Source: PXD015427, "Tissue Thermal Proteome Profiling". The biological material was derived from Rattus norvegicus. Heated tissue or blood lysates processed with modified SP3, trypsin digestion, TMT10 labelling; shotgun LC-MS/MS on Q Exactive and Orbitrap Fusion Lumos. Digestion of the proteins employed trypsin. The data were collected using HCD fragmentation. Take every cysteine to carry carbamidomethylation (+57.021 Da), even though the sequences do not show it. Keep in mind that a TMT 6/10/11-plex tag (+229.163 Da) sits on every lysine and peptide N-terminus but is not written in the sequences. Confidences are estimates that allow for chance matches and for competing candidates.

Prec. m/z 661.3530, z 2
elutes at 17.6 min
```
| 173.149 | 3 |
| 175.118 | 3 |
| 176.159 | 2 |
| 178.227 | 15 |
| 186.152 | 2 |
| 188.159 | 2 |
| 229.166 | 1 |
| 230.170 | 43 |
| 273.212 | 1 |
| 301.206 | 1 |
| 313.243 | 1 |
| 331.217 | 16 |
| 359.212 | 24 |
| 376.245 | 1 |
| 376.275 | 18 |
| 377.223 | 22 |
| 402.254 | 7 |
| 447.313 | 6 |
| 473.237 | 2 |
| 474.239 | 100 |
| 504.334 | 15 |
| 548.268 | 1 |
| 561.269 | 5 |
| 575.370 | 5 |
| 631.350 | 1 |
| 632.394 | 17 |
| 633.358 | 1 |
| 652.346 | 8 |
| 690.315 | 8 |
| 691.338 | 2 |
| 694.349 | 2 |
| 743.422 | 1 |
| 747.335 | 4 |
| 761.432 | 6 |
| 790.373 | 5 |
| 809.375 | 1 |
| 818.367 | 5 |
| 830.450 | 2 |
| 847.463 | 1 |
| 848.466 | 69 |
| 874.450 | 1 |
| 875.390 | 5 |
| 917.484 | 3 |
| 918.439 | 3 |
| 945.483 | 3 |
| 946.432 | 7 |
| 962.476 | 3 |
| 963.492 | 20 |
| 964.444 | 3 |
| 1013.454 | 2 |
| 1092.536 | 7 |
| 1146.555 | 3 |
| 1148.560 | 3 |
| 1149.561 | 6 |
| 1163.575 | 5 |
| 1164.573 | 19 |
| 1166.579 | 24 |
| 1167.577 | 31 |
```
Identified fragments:
- 376.275: y(1)
- 447.313: y(2)
- 504.334: y(3)
- 575.370: y(4)
- 632.394: y(5)
- 761.432: y(6)
- 848.466: y(7)
- 963.492: y(8)
- 359.212: b(1)
- 474.239: b(2)
- 561.269: b(3)
- 690.315: b(4)
- 747.335: b(5)
- 818.367: b(6)
- 875.390: b(7)
- 946.432: b(8)
- 743.422: y(6)-18
- 830.450: y(7)-18
- 945.483: y(8)-18
- 331.217: a(1)
- 790.373: a(6)
- 918.439: a(8)
- 652.346: precursor-18^2
- 230.170: cleaved tag
What it could be:
1) EN(deam)SEGAGAK (99%)
Modified residues: deamidation on N2
Cleavages seen: 8 of 8
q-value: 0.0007
Protein match: Prefoldin subunit 2 (Pfdn2, B0BN18)
Neutral mass: 1320.691 Da